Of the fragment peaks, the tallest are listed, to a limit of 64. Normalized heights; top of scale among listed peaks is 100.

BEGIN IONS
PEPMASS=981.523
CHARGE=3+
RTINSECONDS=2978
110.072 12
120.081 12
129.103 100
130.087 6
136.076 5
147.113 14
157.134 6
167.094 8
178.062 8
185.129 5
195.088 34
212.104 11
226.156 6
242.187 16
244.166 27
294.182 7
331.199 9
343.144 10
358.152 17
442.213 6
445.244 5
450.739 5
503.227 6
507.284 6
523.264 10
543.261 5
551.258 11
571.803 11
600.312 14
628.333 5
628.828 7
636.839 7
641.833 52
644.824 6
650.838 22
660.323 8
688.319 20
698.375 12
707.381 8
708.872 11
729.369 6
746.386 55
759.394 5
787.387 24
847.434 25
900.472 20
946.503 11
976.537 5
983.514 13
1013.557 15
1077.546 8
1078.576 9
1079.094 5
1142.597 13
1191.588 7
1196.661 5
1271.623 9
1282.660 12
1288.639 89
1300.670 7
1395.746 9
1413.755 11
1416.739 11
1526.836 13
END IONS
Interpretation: ALNDHHVLLEGTLLKPNMVTPGFNSPK (more likely than not, 75%)
Fragment matches: {"imm. H": 110.072, "imm. F": 120.081, "y1-H2O": 129.103, "y1-NH3": 130.087, "y1": 147.113, "a2": 157.134, "b2": 185.129, "int(PN)": 212.104, "y2-H2O": 226.156, "int(LK)": 242.187, "y2": 244.166, "y3": 331.199, "int(PNM)": 343.144, "int(PNMV)": 442.213, "y4": 445.244, "b8++": 450.739, "int(PGFNS)": 503.227, "b9++": 507.284, "a5": 523.264, "int(PNMVT)": 543.261, "b5": 551.258, "b10++": 571.803, "b11++": 600.312, "b12-H2O++": 641.833, "y12++": 644.824, "b12++": 650.838, "a6": 660.323, "b6": 688.319, "b13-H2O++": 698.375, "b13++": 707.381, "y13++": 708.872, "y7": 746.386, "a7": 759.394, "b7": 787.387, "y8": 847.434, "b8": 900.472, "y9": 946.503, "b9": 1013.557, "y10": 1077.546, "b10": 1142.597, "y11": 1191.588, "y22++": 1196.661, "y12-NH3": 1271.623, "b12-H2O": 1282.660, "y12": 1288.639, "b12": 1300.670, "b13-H2O": 1395.746, "b13": 1413.755, "y13": 1416.739, "b14": 1526.836}

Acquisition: The enzyme used for digestion was trypsin. Fragment ions were generated by HCD.